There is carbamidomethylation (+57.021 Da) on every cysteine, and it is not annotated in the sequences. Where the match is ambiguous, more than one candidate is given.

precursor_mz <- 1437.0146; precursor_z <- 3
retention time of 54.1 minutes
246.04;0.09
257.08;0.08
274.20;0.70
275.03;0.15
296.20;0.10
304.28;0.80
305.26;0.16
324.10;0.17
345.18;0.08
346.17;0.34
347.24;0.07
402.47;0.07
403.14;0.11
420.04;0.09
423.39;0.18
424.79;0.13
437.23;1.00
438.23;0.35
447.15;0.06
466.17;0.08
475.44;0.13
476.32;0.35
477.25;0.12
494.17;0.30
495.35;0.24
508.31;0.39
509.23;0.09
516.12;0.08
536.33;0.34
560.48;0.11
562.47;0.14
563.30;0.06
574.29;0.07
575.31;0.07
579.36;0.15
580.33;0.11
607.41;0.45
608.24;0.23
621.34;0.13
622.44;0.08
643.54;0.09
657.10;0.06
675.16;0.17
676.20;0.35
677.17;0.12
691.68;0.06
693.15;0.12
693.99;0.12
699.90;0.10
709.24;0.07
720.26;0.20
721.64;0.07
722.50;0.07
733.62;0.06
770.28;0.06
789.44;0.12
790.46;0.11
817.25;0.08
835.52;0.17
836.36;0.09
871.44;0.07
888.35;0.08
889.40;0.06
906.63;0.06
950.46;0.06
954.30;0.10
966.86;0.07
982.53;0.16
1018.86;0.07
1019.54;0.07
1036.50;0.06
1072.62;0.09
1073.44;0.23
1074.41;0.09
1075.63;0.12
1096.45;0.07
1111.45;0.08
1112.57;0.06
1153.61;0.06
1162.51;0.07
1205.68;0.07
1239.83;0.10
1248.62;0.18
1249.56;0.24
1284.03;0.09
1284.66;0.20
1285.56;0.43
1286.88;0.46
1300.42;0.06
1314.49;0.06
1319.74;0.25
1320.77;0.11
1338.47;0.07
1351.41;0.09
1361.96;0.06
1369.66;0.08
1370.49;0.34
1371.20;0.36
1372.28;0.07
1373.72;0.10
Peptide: LCYVALDFEQEMATAASSSSLEKSYELPDGQVITVGN[Deamidated]ER [95%]
Chemical formula: C185H290N46O68S2
Share of listed intensity explained: 50%
Bond coverage: 19 of 38
Observed mass: 4308.022 Da
Stretches of unproven order: L1-C2, Q10-A13, S17-E26, P28-D29, G30-Q31, T34-V35, G36-N37, E38-R39
Peak labels: b3 437.23 | y2 304.28 | b2 274.20 | b5 607.41 | y12 1285.56 | y6 676.20 | y4 476.32 | b3 13C 438.23 | b4 536.33 | y26(2+) 1370.49 | y25(2+) 1319.74 | y10 1073.44 | b5 13C 608.24 | b6 720.26 | y23(2+) 1248.62 | b7 835.52 | b8 982.53 | a5 579.36 | y7 789.44 | y6 13C 677.17 | y4 13C 477.25 | b10 or y23-H2O(2+) 1239.83 | y13(2+) 699.90 | y12(2+) 643.54 | b20-H2O(2+) 1072.62 | a2 246.04 | b7 13C 836.36 | y10 13C 1074.41 | b9 1111.45 | y8 888.35 | y8-NH3 871.44 | b9 13C 1112.57

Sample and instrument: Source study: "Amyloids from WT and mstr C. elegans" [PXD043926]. The sample originates from Caenorhabditis elegans. Sample conditions: strain: N2; genotype: wild type; material: whole worms; time: young adult; extract: amyloid enrichment (water-recovered, NaCl-precipitated insoluble fraction). Digestion of the proteins employed trypsin. Acquired on Orbitrap Fusion Lumos with HCD. The fragment scans are low resolution (about ±0.5 m/z).